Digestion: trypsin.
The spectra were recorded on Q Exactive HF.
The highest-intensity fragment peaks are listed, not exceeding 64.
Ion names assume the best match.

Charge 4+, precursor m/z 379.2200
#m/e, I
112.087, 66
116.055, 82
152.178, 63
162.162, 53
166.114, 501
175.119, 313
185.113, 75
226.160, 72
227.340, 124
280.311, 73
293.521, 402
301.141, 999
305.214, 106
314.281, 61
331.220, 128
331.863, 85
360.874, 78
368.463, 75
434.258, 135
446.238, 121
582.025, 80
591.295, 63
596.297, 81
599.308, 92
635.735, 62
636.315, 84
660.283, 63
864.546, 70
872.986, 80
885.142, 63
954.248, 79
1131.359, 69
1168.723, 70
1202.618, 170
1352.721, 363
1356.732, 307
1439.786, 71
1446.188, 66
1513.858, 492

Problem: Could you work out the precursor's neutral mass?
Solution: With 1.00728 as the proton mass, (m/z − 1.00728) × 4 = 1512.851 Da.

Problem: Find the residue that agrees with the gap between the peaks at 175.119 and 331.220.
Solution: The residue mass of arginine (R) is 156.101, which matches the gap of 156.101.

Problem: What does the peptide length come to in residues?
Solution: 7 amino acid residues.

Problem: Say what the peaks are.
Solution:
* 175.119 = y1
* 331.220 = y2
* 166.114 = y2^2
* 293.521 = y4^3
* 331.863 = y5^3
* 360.874 = y6^3
* 434.258 = b1
* 636.315 = b3
* 1513.858 = precursor
* 112.087 = R-NH3 immonium
* 305.214 = whole tag

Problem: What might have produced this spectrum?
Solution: [TMTpro]-ESDK[TMTpro]DRR
Confidence: 0.99
Competing matches: -